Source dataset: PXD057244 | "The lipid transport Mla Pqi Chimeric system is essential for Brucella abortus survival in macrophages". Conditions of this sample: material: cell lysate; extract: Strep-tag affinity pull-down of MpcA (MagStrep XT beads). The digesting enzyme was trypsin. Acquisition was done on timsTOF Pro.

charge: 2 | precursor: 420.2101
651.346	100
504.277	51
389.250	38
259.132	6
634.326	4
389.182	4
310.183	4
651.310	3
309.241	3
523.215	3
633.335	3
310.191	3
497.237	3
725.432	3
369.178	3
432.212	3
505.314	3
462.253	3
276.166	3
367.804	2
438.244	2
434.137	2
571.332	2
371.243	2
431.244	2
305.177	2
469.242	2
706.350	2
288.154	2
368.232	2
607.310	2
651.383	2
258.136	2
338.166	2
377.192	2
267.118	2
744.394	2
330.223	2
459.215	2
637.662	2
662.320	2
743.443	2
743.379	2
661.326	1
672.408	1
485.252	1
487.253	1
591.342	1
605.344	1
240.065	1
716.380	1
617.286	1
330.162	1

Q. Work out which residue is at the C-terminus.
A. It is arginine (R).

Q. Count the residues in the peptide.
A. The peptide is 7 residues long.

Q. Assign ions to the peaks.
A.
mz,ion
276.17,y2 +TR
389.25,y3 +L
504.28,y4 +D
651.35,y5 +F
371.24,y3-18
487.25,y4-17
633.34,y5-18
634.33,y5-17

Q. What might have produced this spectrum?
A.
1. GMFDLTR: 99%

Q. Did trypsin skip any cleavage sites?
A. No.